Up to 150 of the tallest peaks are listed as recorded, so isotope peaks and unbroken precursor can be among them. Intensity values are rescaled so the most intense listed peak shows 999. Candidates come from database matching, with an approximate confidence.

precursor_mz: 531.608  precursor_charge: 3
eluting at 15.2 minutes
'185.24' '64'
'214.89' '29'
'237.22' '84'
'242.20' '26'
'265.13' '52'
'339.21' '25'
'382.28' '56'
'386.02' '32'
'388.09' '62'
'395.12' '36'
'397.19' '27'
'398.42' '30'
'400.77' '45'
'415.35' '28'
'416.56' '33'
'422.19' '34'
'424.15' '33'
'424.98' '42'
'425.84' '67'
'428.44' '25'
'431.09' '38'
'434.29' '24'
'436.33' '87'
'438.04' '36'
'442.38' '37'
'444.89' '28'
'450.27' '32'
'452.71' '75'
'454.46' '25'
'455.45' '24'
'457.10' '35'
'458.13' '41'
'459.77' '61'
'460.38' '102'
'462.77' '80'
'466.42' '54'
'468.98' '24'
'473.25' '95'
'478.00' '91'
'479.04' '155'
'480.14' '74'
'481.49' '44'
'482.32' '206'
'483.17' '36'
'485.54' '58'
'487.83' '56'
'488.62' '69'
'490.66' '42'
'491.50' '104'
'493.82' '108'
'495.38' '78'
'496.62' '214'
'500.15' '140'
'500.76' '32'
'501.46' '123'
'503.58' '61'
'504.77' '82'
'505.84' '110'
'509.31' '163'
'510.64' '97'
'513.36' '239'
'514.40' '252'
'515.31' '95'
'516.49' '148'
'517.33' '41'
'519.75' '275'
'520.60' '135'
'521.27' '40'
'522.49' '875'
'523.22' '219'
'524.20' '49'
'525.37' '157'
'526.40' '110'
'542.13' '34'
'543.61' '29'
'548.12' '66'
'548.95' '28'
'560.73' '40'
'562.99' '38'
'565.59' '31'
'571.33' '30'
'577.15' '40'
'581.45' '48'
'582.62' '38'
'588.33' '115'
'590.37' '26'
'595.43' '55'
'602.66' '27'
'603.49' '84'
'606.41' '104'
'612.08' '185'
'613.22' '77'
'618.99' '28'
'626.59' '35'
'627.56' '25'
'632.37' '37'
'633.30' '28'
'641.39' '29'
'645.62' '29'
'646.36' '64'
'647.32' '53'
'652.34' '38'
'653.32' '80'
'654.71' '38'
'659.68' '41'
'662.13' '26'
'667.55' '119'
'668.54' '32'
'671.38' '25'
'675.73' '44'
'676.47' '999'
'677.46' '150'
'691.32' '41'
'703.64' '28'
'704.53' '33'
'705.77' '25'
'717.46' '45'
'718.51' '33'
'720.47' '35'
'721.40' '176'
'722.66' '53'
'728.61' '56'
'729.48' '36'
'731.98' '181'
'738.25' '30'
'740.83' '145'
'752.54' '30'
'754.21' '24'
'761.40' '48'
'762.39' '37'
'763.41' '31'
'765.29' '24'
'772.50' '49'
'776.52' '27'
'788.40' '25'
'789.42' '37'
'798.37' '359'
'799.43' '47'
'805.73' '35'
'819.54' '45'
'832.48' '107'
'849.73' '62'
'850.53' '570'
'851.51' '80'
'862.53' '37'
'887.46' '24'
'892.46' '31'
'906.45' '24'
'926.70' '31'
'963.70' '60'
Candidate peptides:
#1 LQEQLGK[+8.0142]AEDGSSSK[+8.0142] | almost certain
Monoisotopic mass: 1591.8024 Da
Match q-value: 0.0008
Source protein: Ribosome-binding protein 1 (Rrbp1, Q99PL5)
Residues the ladder does not order: Q2-E3, Q4-L5, K7-E9, G11-K15
Fragment ions: y5^2 237.22 | y9^2 462.77 | y5 473.25 | b4-NH3 or y10-H2O^2 482.32 | y10^2 491.50 | y6 588.33 | y12^2 612.08 | b13-H2O^2 or y13-H2O^2 667.55 | y13^2 or b13^2 676.47 | y14^2 740.83

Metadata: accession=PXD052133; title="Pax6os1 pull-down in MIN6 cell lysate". The sample under study is from Mus musculus. Recorded for this sample: strain: MIN6; material: cell lysate; treatment: RNA pull-down; bait: Pax6os1 (heavy) mixed with Slc16a1 3' UTR control (light). Digested with trypsin. Which instrument and fragmentation? Orbitrap Fusion and CID. Fragment masses are of low resolution, good to about 0.5 m/z.